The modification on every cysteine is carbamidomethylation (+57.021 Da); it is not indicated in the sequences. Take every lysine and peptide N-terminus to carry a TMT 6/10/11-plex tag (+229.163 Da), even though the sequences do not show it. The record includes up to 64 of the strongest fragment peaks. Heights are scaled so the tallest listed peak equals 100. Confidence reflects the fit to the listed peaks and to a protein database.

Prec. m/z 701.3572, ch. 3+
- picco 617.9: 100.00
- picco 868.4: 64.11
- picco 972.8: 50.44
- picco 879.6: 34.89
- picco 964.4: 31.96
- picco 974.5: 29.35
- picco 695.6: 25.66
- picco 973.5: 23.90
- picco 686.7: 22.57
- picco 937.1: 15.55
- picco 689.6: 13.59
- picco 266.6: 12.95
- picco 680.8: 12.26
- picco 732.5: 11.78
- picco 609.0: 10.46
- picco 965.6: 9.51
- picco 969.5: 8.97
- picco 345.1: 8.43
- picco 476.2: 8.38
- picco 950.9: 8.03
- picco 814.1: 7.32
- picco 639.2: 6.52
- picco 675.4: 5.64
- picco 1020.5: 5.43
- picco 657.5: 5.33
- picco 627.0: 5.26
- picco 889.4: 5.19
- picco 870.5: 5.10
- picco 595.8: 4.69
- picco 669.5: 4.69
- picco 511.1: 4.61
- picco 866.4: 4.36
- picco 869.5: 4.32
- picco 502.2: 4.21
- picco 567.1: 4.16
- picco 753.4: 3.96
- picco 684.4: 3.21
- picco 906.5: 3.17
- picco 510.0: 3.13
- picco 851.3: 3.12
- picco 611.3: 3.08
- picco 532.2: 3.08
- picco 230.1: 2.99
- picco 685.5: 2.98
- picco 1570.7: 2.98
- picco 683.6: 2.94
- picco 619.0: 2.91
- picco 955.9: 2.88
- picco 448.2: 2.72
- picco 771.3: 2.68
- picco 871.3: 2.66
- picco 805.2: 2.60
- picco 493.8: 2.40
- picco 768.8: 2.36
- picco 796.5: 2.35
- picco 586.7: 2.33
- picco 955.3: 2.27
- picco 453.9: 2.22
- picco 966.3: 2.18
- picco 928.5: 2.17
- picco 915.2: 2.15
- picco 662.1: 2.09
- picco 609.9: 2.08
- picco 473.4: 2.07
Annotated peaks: 266.6 -> y2²⁺ | 345.1 -> b1 | 448.2 -> a2 | 476.2 -> b2 | 532.2 -> y2 | 609.0 -> y9-H2O²⁺ | 611.3 -> a3 | 617.9 -> y9²⁺ | 639.2 -> b3 | 675.4 -> y10²⁺ | 695.6 -> parent-H2O³⁺ | 732.5 -> y11²⁺ | 753.4 -> b4 | 814.1 -> y12²⁺ | 851.3 -> b5-NH3 | 868.4 -> b5 | 869.5 -> b5 13C | 870.5 -> y13-H2O²⁺ | 879.6 -> y13²⁺ | 889.4 -> y6-NH3 | 906.5 -> y6 | 964.4 -> b13²⁺ | 969.5 -> b6 | 1020.5 -> y7 | 1570.7 -> b12
Potential peptides:
1. DMYNDTLNGSTEKR (99%)
Formula: C82[13C]8H146N22[15N]2O31S
Theoretical neutral mass: 2101.0516 Da
Precursor error: -0.9 ppm
Bonds covered: 10 of 13
Source protein: KH domain-containing RNA-binding protein QKI (QKI, Q96PU8)
Position in protein: 55-68
Order not shown by the fragments: G9-E12

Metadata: organism=Homo sapiens. Sample details: fraction: 18. The protease used was trypsin. Which instrument and fragmentation? Orbitrap Fusion Lumos and CID. Fragment masses are of low resolution, good to about 0.5 m/z.